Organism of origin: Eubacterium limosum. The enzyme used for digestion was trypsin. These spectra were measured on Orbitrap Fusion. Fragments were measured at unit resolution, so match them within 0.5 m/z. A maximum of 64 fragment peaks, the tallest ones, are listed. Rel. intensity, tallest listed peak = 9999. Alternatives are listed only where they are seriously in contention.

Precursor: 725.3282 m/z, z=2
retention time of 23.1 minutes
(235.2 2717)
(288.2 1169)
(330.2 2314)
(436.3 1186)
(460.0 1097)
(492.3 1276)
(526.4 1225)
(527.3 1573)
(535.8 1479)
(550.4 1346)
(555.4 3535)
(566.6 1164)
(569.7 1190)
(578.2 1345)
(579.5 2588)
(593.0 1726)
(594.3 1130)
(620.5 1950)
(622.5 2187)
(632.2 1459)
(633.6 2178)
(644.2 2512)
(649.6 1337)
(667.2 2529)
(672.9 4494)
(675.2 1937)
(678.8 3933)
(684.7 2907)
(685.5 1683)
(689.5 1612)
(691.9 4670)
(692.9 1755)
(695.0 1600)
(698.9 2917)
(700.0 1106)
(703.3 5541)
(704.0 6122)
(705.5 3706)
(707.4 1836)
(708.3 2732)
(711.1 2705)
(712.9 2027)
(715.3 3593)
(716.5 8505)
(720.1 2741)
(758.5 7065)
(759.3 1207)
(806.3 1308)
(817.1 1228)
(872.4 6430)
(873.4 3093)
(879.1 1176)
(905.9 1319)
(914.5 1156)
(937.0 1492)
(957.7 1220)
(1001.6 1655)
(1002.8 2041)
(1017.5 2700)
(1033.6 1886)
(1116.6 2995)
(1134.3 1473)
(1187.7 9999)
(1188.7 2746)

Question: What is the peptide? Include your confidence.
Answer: YVADENPDEEIR
Match confidence: 99%

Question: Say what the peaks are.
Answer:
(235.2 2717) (a2)
(288.2 1169) (y2)
(330.2 2314) (unknown)
(436.3 1186) (unknown)
(460.0 1097) (unknown)
(492.3 1276) (unknown)
(526.4 1225) (unknown)
(527.3 1573) (unknown)
(535.8 1479) (unknown)
(550.4 1346) (a5)
(555.4 3535) (unknown)
(566.6 1164) (unknown)
(569.7 1190) (unknown)
(578.2 1345) (b5)
(579.5 2588) (unknown)
(593.0 1726) (unknown)
(594.3 1130) (y10++)
(620.5 1950) (unknown)
(622.5 2187) (unknown)
(632.2 1459) (unknown)
(633.6 2178) (unknown)
(644.2 2512) (unknown)
(649.6 1337) (unknown)
(667.2 2529) (unknown)
(672.9 4494) (unknown)
(675.2 1937) (unknown)
(678.8 3933) (unknown)
(684.7 2907) (unknown)
(685.5 1683) (unknown)
(689.5 1612) (unknown)
(691.9 4670) (unknown)
(692.9 1755) (unknown)
(695.0 1600) (unknown)
(698.9 2917) (unknown)
(700.0 1106) (unknown)
(703.3 5541) (unknown)
(704.0 6122) (unknown)
(705.5 3706) (unknown)
(707.4 1836) (unknown)
(708.3 2732) (unknown)
(711.1 2705) (unknown)
(712.9 2027) (unknown)
(715.3 3593) (unknown)
(716.5 8505) (precursor-H2O++)
(720.1 2741) (unknown)
(758.5 7065) (y6)
(759.3 1207) (y6 13C)
(806.3 1308) (unknown)
(817.1 1228) (unknown)
(872.4 6430) (y7)
(873.4 3093) (y7 13C)
(879.1 1176) (unknown)
(905.9 1319) (unknown)
(914.5 1156) (unknown)
(937.0 1492) (unknown)
(957.7 1220) (unknown)
(1001.6 1655) (y8)
(1002.8 2041) (unknown)
(1017.5 2700) (unknown)
(1033.6 1886) (b9)
(1116.6 2995) (y9)
(1134.3 1473) (unknown)
(1187.7 9999) (y10)
(1188.7 2746) (y10 13C)

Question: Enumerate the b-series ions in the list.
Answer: b5 and b9.

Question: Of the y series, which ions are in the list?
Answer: y2, y6, y7, y8, y9 and y10.

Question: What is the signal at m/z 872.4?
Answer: The peak at m/z 872.4 comes from y7, that is, the last 7 residues (NPDEEIR), charge 1+.